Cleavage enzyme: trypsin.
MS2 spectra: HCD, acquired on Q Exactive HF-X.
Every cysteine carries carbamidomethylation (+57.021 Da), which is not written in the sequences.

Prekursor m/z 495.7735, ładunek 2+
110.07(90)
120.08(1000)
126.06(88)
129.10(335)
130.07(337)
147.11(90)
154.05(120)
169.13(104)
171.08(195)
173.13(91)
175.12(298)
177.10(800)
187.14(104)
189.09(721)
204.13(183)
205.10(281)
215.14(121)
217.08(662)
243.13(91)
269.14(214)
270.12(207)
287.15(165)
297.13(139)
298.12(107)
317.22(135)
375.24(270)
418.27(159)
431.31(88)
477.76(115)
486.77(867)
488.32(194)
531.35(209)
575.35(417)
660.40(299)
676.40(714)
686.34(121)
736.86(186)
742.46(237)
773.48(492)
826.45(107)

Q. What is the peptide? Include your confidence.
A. QWTSLSLR 99%

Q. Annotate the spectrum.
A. 175.12 = y1, 375.24 = y3, 488.32 = y4, 575.35 = y5, 676.40 = y6, 297.13 = b2-H2O, 298.12 = b2-NH3, 287.15 = a2, 486.77 = precursor-H2O++

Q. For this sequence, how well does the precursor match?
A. With a calculated m/z of 495.7720, the error comes to +3.0 ppm.